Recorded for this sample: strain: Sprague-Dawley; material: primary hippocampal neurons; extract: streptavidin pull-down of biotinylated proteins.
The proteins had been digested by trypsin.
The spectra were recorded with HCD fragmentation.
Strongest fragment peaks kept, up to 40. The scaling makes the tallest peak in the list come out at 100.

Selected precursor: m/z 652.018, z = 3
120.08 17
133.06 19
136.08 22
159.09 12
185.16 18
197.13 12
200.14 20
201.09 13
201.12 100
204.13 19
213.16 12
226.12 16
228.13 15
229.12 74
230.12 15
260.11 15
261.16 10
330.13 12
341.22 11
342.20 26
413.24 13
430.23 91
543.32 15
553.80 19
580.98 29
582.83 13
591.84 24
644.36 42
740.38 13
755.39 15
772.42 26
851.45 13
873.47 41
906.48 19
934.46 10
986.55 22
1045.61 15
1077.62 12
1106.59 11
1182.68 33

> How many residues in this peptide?
The peptide has 18 residues.

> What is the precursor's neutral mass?
Neutral mass = 3 × (m/z − 1.00728) = 1953.032 Da.

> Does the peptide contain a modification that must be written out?
None to report.

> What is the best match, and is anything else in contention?
1) DIIAEETPVLTQTLPEGK (near certain)

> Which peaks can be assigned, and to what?
int. VL-28 at 185.16 | int. PV at 197.13 | int. AE at 201.09 | a2 at 201.12 | y2 at 204.13 | int. VL at 213.16 | b2 at 229.12 | int. AEE at 330.13 | b3 at 342.20 | b4 at 413.24 | y4 at 430.23 | y11-18^2 at 582.83 | y11^2 at 591.84 | y6 at 644.36 | y7-17 at 755.39 | y7 at 772.42 | y8 at 873.47 | y9 at 986.55 | y11 at 1182.68

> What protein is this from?
A-kinase anchor protein 12 (Akap12, Q5QD51), residues 920 to 937.

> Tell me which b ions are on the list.
b2, b3 and b4.

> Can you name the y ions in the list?
y2, y4, y6, y7, y8, y9 and y11.